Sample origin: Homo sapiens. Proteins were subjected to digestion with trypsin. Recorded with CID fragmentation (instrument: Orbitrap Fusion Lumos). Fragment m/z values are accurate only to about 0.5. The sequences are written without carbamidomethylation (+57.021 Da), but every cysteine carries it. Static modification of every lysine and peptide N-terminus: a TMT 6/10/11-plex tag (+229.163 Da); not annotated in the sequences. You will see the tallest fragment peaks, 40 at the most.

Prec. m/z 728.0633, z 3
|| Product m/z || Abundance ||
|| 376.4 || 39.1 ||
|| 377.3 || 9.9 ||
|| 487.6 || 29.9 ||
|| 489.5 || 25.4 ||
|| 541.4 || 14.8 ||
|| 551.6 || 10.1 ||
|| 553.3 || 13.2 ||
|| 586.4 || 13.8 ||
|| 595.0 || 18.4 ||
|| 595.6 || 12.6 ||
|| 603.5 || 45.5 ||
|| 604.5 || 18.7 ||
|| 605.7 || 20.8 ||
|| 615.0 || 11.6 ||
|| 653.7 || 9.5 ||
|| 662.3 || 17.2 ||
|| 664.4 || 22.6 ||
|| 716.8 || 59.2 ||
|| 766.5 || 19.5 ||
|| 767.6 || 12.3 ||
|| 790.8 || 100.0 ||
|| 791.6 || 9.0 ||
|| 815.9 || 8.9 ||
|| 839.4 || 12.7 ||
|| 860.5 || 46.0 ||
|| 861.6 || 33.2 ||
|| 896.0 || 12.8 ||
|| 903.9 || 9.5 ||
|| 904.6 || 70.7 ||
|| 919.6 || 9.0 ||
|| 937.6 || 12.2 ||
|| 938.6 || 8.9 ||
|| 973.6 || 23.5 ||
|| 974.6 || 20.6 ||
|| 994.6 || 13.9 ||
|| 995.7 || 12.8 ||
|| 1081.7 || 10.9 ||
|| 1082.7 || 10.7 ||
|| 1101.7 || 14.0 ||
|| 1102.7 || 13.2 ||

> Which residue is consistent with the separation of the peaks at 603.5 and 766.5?
The residue matching the gap of 163.0 is tyrosine (Y), residue mass 163.1.

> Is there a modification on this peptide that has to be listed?
Modifications to report: none.

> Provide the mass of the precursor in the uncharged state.
Take the m/z, subtract 1.00728, multiply what remains by 3, and you get 2181.168 Da.

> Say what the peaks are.
376.4 y1 | 489.5 y2 | 603.5 y3 | 766.5 y4 | 937.6 y6 | 994.6 y7 | 1081.7 y8 | 541.4 y8²⁺ | 605.7 y9²⁺ | 662.3 y10²⁺ | 553.3 b2 | 860.5 b5 | 973.6 b6 | 1101.7 b7 | 551.6 b7²⁺ | 595.0 b8²⁺ | 790.8 b12²⁺ | 903.9 b14²⁺ | 919.6 y6-H2O | 377.3 y1 iso1 | 604.5 y3 iso1 | 767.6 y4 iso1 | 938.6 y6 iso1

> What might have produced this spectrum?
  CYPPIIQSGGNYNLK (prob. 99%)